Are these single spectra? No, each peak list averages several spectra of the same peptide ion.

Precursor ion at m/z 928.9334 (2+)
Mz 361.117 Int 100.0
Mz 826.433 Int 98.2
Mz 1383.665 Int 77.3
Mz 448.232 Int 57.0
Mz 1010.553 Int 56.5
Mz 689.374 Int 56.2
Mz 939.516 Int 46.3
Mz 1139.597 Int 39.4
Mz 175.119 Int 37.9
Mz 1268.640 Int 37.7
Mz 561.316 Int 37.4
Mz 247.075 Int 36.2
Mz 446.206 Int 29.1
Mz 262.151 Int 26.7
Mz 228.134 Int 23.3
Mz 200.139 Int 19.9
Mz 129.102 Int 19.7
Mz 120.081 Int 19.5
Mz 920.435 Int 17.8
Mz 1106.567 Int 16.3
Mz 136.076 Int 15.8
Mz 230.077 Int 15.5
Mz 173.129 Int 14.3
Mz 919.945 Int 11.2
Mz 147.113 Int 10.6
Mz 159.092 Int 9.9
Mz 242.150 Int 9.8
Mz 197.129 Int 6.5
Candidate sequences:
  MDNIDEEALHQIWSR, probability 99%
Modified residues: none | Molecular formula: C79H121N23O27S | Share of listed intensity explained: 83% | Backbone bonds with an ion: 13 of 14 | Protein: Bifunctional uridylyltransferase/uridylyl-removing enzyme (glnD, P27249) | Protein positions: 652-666
Fragment ions:
m/z 159.092: imm. W
m/z 175.119: y1
m/z 200.139: internal NI-CO
m/z 228.134: internal NI
m/z 230.077: internal DN
m/z 242.150: internal QI
m/z 247.075: b2
m/z 262.151: y2
m/z 361.117: b3
m/z 448.232: y3
m/z 561.316: y4
m/z 689.374: y5
m/z 826.433: y6
m/z 939.516: y7
m/z 1010.553: y8
m/z 1139.597: y9
m/z 1268.640: y10
m/z 1383.665: y11

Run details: The sample analysed here came from Escherichia coli. Spectra were acquired by HCD fragmentation.